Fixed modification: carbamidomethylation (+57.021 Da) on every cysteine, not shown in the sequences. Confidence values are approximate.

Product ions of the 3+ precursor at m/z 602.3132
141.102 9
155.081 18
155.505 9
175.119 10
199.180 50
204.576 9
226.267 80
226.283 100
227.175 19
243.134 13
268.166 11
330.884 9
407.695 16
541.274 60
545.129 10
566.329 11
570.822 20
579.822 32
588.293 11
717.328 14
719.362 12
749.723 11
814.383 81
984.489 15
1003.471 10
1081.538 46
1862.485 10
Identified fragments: y1 +R 175.119, y4 +EFH 588.293, y5 +E 717.328, y6 +P 814.383, y6^2+ 407.695, y8 +GL 984.489, y9 +P 1081.538, y9^2+ 541.274, b2 +II 227.175, a2 199.180, internal PG 155.081, internal IE 243.134, internal PGL 268.166
Leading candidate: IIEEAPAPGLPEEFHR
Confidence: high
Chemical formula: C82H125N21O25; Precursor mass error: +1.2 ppm; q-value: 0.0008; Protein match: Uncharacterized protein (CHLRE_06g278098v5, A0A2K3DNT9); Location: 238-253; Neutral mass: 1803.918 Da

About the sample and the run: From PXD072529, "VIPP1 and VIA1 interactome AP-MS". The study covers Synechocystis sp. PCC 6803 and Chlamydomonas reinhardtii. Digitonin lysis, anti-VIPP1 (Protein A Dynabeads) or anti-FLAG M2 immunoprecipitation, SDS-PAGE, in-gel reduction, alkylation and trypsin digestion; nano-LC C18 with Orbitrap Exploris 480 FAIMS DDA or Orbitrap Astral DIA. Experimental condition: extract: co-immunoprecipitation eluate, in-gel trypsin digest. The sample was digested using trypsin. Precursor fragmentation: HCD.